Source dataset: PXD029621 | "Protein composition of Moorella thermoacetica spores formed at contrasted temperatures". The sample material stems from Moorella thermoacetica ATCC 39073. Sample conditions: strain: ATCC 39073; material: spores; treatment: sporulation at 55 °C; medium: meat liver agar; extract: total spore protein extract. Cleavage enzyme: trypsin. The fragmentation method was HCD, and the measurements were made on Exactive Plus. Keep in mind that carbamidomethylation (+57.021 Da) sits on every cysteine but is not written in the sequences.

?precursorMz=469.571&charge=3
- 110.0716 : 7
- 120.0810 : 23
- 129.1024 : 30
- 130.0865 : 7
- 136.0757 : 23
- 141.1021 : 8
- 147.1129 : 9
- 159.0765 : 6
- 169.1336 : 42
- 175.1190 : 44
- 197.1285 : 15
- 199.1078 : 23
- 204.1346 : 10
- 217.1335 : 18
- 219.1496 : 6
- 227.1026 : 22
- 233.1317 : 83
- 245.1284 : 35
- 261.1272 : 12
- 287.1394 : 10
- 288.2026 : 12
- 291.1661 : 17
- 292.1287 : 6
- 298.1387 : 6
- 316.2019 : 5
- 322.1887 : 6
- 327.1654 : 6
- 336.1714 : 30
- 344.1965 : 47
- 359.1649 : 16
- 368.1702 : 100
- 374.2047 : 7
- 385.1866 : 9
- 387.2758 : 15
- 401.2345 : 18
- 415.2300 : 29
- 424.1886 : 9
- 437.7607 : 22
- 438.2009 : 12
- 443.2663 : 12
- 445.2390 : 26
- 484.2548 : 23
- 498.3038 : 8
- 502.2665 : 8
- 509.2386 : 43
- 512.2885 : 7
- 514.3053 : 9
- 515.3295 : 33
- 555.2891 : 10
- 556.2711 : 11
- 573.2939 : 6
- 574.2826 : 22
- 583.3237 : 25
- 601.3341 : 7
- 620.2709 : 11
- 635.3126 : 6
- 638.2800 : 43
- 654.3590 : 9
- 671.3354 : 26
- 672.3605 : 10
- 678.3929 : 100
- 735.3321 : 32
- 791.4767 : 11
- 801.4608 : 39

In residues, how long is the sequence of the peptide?
The peptide is 14 residues long.

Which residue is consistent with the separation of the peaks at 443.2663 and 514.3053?
The step is 71.0390; alanine (A) has residue mass 71.0371 and matches it.

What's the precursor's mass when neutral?
Subtract 1.00728 from the m/z and multiply the result by 3: 1405.691 Da.

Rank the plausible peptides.
VPFVASAPEAM[+15.9949]SGK (99%)

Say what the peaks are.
{"120.08": "imm(F)", "129.10": "y1-H2O", "130.09": "y1-NH3", "147.11": "y1", "169.13": "a2", "197.13": "b2", "204.13": "y2", "291.17": "y3", "298.14": "internal APE", "316.20": "a3", "327.17": "internal ASAP", "336.17": "y7-CH4SO++", "344.20": "b3", "359.16": "y7-H2O++", "368.17": "y7++", "374.20": "y4-CH4SO", "438.20": "y4", "443.27": "b4", "445.24": "y5-CH4SO", "502.27": "internal PFVAS", "509.24": "y5", "514.31": "b5", "574.28": "y6-CH4SO", "583.32": "b6-H2O", "601.33": "b6", "620.27": "y6-H2O", "638.28": "y6", "654.36": "b7-H2O", "671.34": "y7-CH4SO", "735.33": "y7"}
Apparently also in the isolation window: M[+15.9949]IYQVLR (2+, m/z 469.76): y1 175.12, b2 261.13, y2 288.20, b3 424.19, y4 515.33, y5 678.39, y6 791.48